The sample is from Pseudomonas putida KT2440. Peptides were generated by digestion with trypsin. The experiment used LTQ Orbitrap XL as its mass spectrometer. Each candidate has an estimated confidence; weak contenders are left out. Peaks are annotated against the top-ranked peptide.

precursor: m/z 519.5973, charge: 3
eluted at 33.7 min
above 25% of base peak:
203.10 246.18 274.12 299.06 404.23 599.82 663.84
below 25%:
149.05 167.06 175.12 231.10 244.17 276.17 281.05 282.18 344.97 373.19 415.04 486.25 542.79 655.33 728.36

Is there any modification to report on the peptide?
Modifications to report: none.

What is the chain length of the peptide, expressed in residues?
The peptide has 13 residues.

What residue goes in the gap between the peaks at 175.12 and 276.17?
Observed difference: 101.05. Matching residue: threonine (T). Residue mass: 101.05.

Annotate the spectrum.
  175.12 y1
  276.17 y2
  486.25 y8^2+
  542.79 y9^2+
  599.82 y10^2+
  663.84 y11^2+
  728.36 y12^2+
  231.10 b2
  655.33 y11-NH3^2+
  203.10 a2

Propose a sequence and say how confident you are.
TEQNIRPQGQETR, 0.99

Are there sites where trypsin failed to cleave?
None were missed.

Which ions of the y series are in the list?
y1, y2, y8, y9, y10, y11 and y12.

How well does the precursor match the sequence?
Referenced to the computed m/z of 519.5974, the error is -0.1 ppm.

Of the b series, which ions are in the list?
b2.